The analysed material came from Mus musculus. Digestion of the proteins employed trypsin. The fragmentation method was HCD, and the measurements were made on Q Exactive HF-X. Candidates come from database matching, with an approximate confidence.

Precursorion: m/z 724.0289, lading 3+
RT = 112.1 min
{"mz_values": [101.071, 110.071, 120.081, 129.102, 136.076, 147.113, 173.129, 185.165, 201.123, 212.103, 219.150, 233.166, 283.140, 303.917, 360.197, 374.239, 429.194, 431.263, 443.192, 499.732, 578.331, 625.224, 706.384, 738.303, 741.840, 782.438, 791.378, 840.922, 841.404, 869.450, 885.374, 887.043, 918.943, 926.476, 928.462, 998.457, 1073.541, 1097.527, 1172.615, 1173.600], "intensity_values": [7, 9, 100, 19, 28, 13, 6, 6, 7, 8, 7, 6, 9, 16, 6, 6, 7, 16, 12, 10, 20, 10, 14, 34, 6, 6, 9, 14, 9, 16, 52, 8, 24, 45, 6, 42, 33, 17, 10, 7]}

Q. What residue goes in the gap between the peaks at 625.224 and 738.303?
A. The spacing comes out at 113.079. That corresponds to leucine or isoleucine (L/I), residue mass 113.084.

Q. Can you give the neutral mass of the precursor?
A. Neutral mass: 2169.065 Da; formula: (m/z − 1.00728) × 3.

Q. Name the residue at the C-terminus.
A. Lysine (K).

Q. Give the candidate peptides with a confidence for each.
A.
#1 ADHGDEIFLVFGYQFGNIK: 99%

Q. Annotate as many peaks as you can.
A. 120.081 [imm. F], 885.374 [b8], 926.476 [y8], 998.457 [b9], 738.303 [b7], 1073.541 [y9], 136.076 [imm. Y], 578.331 [y5], 129.102 [y1-H2O], 1097.527 [b10], 431.263 [y4], 869.450 [y7], 706.384 [y6], 147.113 [y1], 443.192 [b8²⁺], 499.732 [b9²⁺], 625.224 [b6], 1172.615 [y10], 110.071 [imm. H], 101.071 [imm. Q], 374.239 [y3]

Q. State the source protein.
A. Pyrethroid hydrolase Ces2e (Ces2e, Q8BK48), residues 455 to 473.